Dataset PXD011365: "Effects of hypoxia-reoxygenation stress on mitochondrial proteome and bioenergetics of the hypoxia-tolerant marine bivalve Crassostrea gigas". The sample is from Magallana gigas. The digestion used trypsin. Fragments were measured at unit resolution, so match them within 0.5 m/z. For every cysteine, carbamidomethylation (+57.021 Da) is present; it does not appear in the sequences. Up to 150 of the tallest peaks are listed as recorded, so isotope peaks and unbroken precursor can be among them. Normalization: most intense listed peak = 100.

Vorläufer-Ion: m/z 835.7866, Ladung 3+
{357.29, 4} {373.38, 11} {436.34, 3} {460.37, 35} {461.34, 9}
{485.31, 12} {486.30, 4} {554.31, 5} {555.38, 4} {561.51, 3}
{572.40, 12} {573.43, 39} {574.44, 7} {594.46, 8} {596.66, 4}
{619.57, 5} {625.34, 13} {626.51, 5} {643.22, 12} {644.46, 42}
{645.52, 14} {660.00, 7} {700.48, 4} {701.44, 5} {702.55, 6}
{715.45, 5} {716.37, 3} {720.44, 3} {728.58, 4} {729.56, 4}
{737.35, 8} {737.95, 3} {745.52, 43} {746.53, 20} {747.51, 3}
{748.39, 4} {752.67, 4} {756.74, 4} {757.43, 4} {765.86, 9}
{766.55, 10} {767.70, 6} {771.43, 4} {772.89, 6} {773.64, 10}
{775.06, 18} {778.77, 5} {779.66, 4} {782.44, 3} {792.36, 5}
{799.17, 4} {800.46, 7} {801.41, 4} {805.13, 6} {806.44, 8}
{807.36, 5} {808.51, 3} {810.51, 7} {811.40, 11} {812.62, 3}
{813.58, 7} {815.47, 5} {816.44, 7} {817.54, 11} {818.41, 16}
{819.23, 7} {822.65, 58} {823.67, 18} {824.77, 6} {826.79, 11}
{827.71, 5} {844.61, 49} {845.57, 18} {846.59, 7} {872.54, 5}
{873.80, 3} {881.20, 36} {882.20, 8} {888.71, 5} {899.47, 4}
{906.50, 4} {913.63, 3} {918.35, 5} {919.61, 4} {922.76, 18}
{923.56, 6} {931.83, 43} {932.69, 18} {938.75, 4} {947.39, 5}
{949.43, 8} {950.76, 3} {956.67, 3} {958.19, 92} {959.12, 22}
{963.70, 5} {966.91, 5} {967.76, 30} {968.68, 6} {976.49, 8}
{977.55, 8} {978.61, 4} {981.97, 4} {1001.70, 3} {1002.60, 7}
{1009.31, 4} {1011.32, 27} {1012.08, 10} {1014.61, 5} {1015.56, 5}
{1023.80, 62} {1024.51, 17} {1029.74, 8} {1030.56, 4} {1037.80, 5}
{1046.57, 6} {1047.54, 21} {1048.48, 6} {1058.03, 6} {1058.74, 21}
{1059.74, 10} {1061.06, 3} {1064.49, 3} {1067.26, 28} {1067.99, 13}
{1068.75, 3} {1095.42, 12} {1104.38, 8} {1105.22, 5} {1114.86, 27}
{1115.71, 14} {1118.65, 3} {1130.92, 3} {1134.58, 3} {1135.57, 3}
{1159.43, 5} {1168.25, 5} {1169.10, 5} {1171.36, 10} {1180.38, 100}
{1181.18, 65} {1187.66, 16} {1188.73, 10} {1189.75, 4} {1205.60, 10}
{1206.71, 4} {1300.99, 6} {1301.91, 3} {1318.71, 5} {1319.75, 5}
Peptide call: AVQDASAGEFASAIETLVTAISLIK
P(correct): 0.99
Modifications: none
Calculated monoisotopic mass: 2504.3374 Da
Share of listed intensity explained: 59%
Precursor neutral mass: 2504.338 Da
Annotation:
1180.38  b(24)^2
958.19  b(20)-18^2
1023.80  b(21)^2
822.65  b(17)-18^2
844.61  y(8)
745.52  y(7)
931.83  b(19)^2 or y(18)^2
644.46  y(6)
573.43  y(5)
881.20  b(18)^2
460.37  y(4)
967.76  y(19)^2
1067.26  b(22)^2
1011.32  y(20)^2
1114.86  b(23)-18^2
1047.54  b(11)
1058.74  y(10)
746.53  y(7) 13C
775.06  b(16)^2
845.57  y(8) 13C
1187.66  y(11) or b(13)-18
645.52  y(6) 13C
625.34  b(7)-18
643.22  b(7)
572.40  b(6)
485.31  b(5)
373.38  y(3)
811.40  b(9)-18
1059.74  y(10) 13C
1171.36  b(24)-18^2
1205.60  b(13)
765.86  b(16)-18^2 or y(15)^2
461.34  y(4) 13C
594.46  y(11)^2 or b(13)-18^2
976.49  b(10)
574.44  y(5) 13C
1048.48  b(11) 13C
1318.71  b(14)
1319.75  b(14) 13C
554.31  b(6)-18
1206.71  b(13) 13C
486.30  b(5) 13C
1134.58  b(12)